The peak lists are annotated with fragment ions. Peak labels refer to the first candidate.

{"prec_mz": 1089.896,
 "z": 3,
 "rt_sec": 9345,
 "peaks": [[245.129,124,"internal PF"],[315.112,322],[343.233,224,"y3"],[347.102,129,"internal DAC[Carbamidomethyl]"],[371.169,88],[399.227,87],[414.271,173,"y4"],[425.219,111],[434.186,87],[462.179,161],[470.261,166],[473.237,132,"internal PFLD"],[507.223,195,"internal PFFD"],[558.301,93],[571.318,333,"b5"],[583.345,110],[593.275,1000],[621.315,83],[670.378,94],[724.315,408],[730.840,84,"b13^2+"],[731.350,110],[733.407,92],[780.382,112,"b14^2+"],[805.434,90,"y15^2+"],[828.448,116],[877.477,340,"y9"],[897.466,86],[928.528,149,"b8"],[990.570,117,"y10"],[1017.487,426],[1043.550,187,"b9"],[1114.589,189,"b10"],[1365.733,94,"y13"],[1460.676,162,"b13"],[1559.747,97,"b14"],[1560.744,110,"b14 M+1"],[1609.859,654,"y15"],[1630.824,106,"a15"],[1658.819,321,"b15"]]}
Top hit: RIETAPFLDAC[Carbamidomethyl]GEVVPFFDLLGSTAFAPVK (90%)
Elemental formula: C152H231N35O43S | Monoisotopic mass: 3266.6686 Da | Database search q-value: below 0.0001 | Protein's organism: Nematostella vectensis | Precursor neutral mass: 3266.666 Da

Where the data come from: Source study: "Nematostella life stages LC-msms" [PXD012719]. Sample species: Nematostella vectensis. Cleavage enzyme: trypsin. The spectra come from Q Exactive, and fragmentation was by HCD.